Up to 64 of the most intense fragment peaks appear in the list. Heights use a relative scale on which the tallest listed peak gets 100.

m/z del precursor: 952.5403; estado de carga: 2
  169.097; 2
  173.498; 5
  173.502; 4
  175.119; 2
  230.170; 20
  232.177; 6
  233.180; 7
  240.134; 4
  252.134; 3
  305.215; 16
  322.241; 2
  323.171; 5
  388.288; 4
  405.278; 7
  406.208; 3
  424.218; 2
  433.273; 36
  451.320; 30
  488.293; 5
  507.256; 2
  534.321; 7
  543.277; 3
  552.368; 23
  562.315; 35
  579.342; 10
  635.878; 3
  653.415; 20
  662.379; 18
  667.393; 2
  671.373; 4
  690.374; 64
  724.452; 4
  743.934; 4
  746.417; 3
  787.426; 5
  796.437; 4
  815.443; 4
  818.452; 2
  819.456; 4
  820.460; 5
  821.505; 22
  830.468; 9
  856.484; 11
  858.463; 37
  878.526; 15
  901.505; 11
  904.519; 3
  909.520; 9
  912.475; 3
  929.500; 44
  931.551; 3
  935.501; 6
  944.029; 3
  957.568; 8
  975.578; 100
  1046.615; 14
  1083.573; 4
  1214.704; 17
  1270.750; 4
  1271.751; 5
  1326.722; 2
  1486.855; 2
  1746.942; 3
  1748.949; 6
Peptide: (+304.21)-QEQPAAPGPATTK(+304.21) - 99%
Modified residues: a TMTpro tag on the N-terminus and a TMTpro tag on K13
Chemical formula: C71[13C]14H140N18[15N]4O26
Calculated monoisotopic mass: 1903.0660 Da
Bond coverage: 12 of 12
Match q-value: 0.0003
Precursor neutral mass: 1903.066 Da
Residues whose order the peaks leave open: none
Peak annotations:
  169.097; 2 = internal PA
  173.498; 5 = unassigned
  173.502; 4 = unassigned
  175.119; 2 = unassigned
  230.170; 20 = unassigned
  232.177; 6 = unassigned
  233.180; 7 = unassigned
  240.134; 4 = internal PAA
  252.134; 3 = internal PGP
  305.215; 16 = intact tag
  322.241; 2 = unassigned
  323.171; 5 = internal APGP
  388.288; 4 = unassigned
  405.278; 7 = a1
  406.208; 3 = unassigned
  424.218; 2 = internal PGPAT
  433.273; 36 = b1
  451.320; 30 = y1
  488.293; 5 = y7 2+
  507.256; 2 = unassigned
  534.321; 7 = a2
  543.277; 3 = unassigned
  552.368; 23 = y2
  562.315; 35 = b2
  579.342; 10 = unassigned
  635.878; 3 = unassigned
  653.415; 20 = y3
  662.379; 18 = a3
  667.393; 2 = unassigned
  671.373; 4 = unassigned
  690.374; 64 = b3
  724.452; 4 = y4
  743.934; 4 = unassigned
  746.417; 3 = unassigned
  787.426; 5 = b4
  796.437; 4 = unassigned
  815.443; 4 = unassigned
  818.452; 2 = unassigned
  819.456; 4 = unassigned
  820.460; 5 = unassigned
  821.505; 22 = y5
  830.468; 9 = a5
  856.484; 11 = unassigned
  858.463; 37 = b5
  878.526; 15 = y6
  901.505; 11 = a6
  904.519; 3 = unassigned
  909.520; 9 = unassigned
  912.475; 3 = b6-NH3
  929.500; 44 = b6
  931.551; 3 = unassigned
  935.501; 6 = unassigned
  944.029; 3 = precursor-NH3 2+
  957.568; 8 = y7-H2O
  975.578; 100 = y7
  1046.615; 14 = y8
  1083.573; 4 = b8
  1214.704; 17 = y10
  1270.750; 4 = unassigned
  1271.751; 5 = unassigned
  1326.722; 2 = unassigned
  1486.855; 2 = unassigned
  1746.942; 3 = unassigned
  1748.949; 6 = unassigned

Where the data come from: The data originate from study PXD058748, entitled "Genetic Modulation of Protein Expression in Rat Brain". The sample is from Rattus norvegicus. The sample: material: whole brain. The protease used was trypsin. Fragmentation by HCD; spectra measured on Orbitrap Fusion.